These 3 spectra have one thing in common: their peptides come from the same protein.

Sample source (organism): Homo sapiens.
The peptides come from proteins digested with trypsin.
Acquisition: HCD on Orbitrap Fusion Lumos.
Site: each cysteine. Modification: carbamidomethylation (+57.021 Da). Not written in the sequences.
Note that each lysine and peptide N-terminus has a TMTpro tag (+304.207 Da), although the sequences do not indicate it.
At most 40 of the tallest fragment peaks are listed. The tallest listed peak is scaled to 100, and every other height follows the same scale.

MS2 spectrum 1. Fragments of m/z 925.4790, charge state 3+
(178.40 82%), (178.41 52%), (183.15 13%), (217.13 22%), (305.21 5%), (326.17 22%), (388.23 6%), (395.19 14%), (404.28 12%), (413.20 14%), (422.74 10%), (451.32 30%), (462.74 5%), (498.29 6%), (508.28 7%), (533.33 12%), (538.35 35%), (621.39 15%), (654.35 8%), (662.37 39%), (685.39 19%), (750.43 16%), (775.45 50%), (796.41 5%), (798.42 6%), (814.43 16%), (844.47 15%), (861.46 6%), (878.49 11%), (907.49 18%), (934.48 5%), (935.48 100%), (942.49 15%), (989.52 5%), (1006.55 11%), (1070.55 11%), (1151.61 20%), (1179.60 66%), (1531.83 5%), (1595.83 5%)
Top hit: VEELCPFPLDSLQQEM(ox)SK
Chance of being right: 0.99
Other contenders: n/a
Fragment assignments: [(305.21, "cleaved tag"), (326.17, "int(PLD)"), (404.28, "b1"), (413.20, "int(PLDS)"), (451.32, "y1"), (462.74, "y5-H2O^2"), (533.33, "b2"), (538.35, "y2"), (621.39, "y3-CH4SO"), (654.35, "int(PLDSLQ)"), (662.37, "b3"), (685.39, "y3"), (750.43, "y4-CH4SO"), (775.45, "b4"), (796.41, "y4-H2O"), (798.42, "y11^2"), (814.43, "y4"), (878.49, "y5-CH4SO"), (907.49, "a5"), (935.48, "b5"), (942.49, "y5"), (1006.55, "y6-CH4SO"), (1070.55, "y6"), (1151.61, "a7"), (1179.60, "b7"), (1531.83, "y11-CH4SO"), (1595.83, "y11")]

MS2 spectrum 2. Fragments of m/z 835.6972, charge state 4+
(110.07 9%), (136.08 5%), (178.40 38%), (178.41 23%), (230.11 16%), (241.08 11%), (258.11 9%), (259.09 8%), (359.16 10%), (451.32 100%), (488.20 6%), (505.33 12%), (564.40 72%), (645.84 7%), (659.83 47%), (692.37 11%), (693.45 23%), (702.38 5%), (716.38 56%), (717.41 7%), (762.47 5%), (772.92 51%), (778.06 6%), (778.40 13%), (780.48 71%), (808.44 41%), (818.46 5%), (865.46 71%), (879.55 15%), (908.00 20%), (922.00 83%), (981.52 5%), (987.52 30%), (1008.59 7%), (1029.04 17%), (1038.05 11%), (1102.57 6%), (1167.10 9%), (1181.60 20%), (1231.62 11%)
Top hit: SIPDTYAEHLIAGGLMTQEEVSEIK
Chance of being right: 0.99
Other contenders: n/a
Fragment assignments: [(110.07, "H immonium"), (136.08, "Y immonium"), (230.11, "int(TQ)"), (241.08, "int(EE-H2O)"), (258.11, "int(QE)"), (259.09, "int(EE)"), (359.16, "int(TQE)"), (451.32, "y1"), (488.20, "int(TQEE)"), (505.33, "b2"), (564.40, "y2"), (659.83, "b9^2"), (693.45, "y3"), (716.38, "b10^2"), (717.41, "b4"), (762.47, "y4-H2O"), (772.92, "b11^2"), (780.48, "y4"), (808.44, "b12^2"), (818.46, "b5"), (865.46, "b14^2"), (879.55, "y5"), (922.00, "b15^2"), (981.52, "b6"), (987.52, "b16^2"), (1008.59, "y6"), (1029.04, "b17-H2O^2"), (1038.05, "b17^2"), (1181.60, "b8")]

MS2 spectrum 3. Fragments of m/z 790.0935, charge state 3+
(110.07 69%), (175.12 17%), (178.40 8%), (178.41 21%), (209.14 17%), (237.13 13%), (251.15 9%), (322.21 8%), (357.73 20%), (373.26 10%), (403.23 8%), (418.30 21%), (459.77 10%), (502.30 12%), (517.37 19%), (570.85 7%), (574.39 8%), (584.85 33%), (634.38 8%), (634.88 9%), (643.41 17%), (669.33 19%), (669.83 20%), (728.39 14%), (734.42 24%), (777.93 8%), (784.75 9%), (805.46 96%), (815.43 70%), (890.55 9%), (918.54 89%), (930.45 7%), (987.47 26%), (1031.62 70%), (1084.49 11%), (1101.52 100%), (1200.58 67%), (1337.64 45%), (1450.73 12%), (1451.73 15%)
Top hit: LVGCAIIHVNGDSPEEVVR
Chance of being right: 0.99
Other contenders: n/a
Fragment assignments: [(110.07, "H immonium"), (175.12, "y1"), (209.14, "int(HV-CO)"), (237.13, "int(HV)"), (251.15, "int(IH)"), (373.26, "y3"), (418.30, "b1"), (502.30, "y4"), (517.37, "b2"), (574.39, "b3"), (584.85, "b8^2"), (634.38, "b9^2"), (634.88, "b9^2+i"), (669.33, "y12^2"), (669.83, "y12^2+i"), (728.39, "y6"), (734.42, "b4"), (805.46, "b5"), (815.43, "y7"), (890.55, "a6"), (918.54, "b6"), (930.45, "y8"), (987.47, "y9"), (1031.62, "b7"), (1084.49, "y10-NH3"), (1101.52, "y10"), (1200.58, "y11"), (1337.64, "y12"), (1450.73, "y13"), (1451.73, "y13+i")]

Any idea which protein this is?
2-oxoadipate dehydrogenase complex component E1 (DHTKD1, Q96HY7).

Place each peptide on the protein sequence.
LVGCAIIHVNGDSPEEVVR (389-407), SIPDTYAEHLIAGGLMTQEEVSEIK (457-481), VEELCPFPLDSLQQEMSK (835-852).

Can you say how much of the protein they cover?
7% of the protein: 62 of 919 residues.